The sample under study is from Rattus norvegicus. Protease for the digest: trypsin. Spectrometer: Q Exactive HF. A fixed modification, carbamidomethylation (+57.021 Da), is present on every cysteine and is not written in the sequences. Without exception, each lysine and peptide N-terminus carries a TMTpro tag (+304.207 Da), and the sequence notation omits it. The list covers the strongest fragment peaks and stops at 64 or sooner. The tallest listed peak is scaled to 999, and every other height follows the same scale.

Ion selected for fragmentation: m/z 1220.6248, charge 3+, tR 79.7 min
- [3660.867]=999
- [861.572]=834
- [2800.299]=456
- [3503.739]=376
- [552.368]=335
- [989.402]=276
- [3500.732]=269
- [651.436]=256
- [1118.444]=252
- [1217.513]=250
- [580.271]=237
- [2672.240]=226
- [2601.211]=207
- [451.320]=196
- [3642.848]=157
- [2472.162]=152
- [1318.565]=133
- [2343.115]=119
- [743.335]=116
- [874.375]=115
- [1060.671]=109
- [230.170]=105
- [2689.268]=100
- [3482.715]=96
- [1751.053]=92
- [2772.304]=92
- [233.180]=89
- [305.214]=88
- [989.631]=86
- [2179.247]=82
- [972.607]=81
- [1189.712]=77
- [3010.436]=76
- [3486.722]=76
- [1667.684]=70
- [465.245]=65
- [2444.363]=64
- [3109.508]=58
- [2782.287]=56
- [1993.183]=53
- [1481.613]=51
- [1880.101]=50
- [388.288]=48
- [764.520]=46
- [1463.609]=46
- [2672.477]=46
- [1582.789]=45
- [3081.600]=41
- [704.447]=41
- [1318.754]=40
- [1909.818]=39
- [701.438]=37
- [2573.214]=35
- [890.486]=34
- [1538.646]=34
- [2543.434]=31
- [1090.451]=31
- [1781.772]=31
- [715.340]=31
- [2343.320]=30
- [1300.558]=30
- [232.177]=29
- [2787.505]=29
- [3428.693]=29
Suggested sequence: CDYMDEVTYGELEKEEAQPIVTK, firm, 99%
Modifications: only the fixed ones | Monoisotopic mass: 3658.8568 Da | Precursor error: -1.2 ppm | Intensity explained: 50% | From protein: Heterogeneous nuclear ribonucleoprotein U-like protein 2 (Hnrnpul2, A6HZV0) | Protein positions: 613-635 | Organism: Rattus norvegicus | Order not fixed by the main ion series: none
Marked peaks:
861.57  y(5)
552.37  y(2)
989.40  b(5)
651.44  y(3)
1118.44  b(6)
1217.51  b(7)
580.27  b(2)
451.32  y(1)
1318.57  b(8)
743.34  b(3)
874.38  b(4)
1060.67  y(7)
1751.05  y(10)
305.21  tag ion
989.63  y(6)
2179.25  y(14)
972.61  y(6)-NH3
1189.71  y(8)
1667.68  b(11)
465.25  b(1)
2782.29  b(18)-NH3
1993.18  y(12)
1481.61  b(9)
1880.10  y(11)
764.52  y(4)
1463.61  b(9)-H2O
1318.75  y(9)
1909.82  b(13)
1538.65  b(10)
1090.45  a(6)
715.34  a(3)
1300.56  b(8)-H2O